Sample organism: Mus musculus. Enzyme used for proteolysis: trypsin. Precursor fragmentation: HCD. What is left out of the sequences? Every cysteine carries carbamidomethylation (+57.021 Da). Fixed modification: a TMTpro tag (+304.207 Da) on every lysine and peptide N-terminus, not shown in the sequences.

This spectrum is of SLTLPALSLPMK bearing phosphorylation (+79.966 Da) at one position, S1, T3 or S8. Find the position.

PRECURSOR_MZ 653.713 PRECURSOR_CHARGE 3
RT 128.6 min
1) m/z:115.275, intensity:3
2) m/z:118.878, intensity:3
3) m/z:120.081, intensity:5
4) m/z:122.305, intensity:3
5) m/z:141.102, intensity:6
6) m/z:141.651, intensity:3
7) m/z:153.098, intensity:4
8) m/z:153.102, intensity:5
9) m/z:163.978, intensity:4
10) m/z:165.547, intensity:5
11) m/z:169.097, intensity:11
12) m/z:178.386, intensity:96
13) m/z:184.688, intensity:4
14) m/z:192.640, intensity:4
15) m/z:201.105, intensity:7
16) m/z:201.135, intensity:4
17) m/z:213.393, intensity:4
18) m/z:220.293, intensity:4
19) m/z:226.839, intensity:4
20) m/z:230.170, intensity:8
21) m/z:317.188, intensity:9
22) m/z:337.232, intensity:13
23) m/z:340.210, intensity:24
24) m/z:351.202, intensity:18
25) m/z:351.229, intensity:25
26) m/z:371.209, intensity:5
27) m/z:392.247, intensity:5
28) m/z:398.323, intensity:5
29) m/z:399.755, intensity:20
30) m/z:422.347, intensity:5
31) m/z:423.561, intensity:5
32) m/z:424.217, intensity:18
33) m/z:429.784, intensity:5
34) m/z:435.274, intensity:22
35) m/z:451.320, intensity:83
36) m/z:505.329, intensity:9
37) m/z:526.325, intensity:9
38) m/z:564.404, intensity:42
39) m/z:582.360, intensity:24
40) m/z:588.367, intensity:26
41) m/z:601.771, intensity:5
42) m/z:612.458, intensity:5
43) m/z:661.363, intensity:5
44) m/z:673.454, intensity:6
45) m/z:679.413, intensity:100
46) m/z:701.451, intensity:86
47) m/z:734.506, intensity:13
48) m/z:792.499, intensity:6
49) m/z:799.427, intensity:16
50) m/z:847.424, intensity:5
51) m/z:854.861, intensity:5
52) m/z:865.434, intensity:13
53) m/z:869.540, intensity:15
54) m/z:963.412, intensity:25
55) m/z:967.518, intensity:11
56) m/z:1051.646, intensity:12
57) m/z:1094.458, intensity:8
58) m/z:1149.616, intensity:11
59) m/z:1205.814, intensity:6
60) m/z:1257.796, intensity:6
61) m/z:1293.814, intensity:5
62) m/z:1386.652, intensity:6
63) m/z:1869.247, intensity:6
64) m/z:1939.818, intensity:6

Localized to T3: SLT[Phospho]LPALSLPMK. b1 at 392.247 and b2 at 505.329 can be matched with the modification on T3, but not with it on S1. For b4 at 799.427 and b6 at 967.518, T3 gives a match and placement on S8 gives none.

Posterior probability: 99%
Explained peaks: internal PA-CO = 141.102 | internal PA = 169.097 | y3^2 = 340.210 | b1 = 392.247 | y1 = 451.320 | b2 = 505.329 | y2 = 582.360 | b3-H3PO4 = 588.367 | y3 = 679.413 | b4-H3PO4 = 701.451 | y4 = 792.499 | b4 = 799.427 | b6-H3PO4 = 869.540 | b6 = 967.518 | b8-H2O = 1149.616